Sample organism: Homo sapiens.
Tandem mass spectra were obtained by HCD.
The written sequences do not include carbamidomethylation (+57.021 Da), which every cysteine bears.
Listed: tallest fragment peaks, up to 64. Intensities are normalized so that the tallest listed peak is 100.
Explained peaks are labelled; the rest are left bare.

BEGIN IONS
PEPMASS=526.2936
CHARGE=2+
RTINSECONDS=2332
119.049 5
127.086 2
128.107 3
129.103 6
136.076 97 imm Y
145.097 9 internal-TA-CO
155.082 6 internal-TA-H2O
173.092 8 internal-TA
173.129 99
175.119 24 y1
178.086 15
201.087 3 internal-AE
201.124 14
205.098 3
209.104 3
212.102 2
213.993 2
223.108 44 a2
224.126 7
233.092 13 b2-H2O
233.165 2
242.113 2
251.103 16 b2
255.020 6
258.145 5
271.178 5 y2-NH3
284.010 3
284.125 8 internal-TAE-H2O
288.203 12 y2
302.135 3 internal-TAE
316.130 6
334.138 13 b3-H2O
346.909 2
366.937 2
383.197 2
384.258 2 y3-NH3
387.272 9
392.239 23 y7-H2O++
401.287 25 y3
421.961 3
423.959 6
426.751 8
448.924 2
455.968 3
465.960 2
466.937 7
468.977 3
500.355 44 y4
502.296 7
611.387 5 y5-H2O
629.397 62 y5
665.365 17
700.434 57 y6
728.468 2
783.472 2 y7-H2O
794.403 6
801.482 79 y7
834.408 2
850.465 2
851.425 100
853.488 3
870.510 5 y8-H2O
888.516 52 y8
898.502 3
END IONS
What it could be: {"YSTAEVLLR": "99%"}
Modified residues: none; Elemental formula: C47H78N12O15; Precursor error: +1.6 ppm; Explained intensity: 62%; Protein: GA-binding protein subunit beta-2 (GABPB2, Q8TAK5); Protein positions: 51-59; Precursor neutral mass: 1050.573 Da